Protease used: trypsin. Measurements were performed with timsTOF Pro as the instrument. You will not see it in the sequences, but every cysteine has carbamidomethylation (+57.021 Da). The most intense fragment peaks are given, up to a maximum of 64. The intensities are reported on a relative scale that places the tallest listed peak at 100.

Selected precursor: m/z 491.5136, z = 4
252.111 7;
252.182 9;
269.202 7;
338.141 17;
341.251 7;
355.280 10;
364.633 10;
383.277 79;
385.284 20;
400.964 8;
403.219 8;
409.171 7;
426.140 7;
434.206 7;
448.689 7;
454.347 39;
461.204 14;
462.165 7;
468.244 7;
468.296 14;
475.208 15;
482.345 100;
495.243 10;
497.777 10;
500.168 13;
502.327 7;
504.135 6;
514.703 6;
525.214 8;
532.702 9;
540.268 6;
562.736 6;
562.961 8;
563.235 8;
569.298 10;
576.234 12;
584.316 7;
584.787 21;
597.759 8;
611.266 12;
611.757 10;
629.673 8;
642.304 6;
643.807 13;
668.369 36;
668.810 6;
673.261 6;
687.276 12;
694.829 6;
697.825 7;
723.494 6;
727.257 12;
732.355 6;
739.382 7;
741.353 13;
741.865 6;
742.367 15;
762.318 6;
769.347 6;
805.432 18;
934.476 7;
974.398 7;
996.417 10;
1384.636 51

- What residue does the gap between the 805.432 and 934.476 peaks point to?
  The difference is 129.044, which corresponds to glutamate (E), residue mass 129.043.

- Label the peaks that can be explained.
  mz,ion
468.30,y4
668.37,y6
805.43,y7
403.22,y7(2+)
934.48,y8
584.79,y10(2+)
642.30,y11(2+)
1384.64,y12
741.35,y13(2+)
383.28,b3
482.35,b4
732.36,y13-18(2+)
252.18,b2-18
739.38,b13-18(2+)
355.28,a3
454.35,a4
461.20,int(PTDF)
475.21,int(HAEH)

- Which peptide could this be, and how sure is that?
  RILVPTDFSEHAEHALK
Reliability: 99%

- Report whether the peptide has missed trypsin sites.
  The peptide has 1, after R1.

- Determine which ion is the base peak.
  At m/z 482.345 the ion is b4, which denotes the first 4 residues (RILV), charge 1+.

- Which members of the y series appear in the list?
  y4, y6, y7, y8, y10, y11, y12 and y13.

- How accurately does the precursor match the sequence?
  Against the calculated m/z of 491.5154, the error is -3.6 ppm.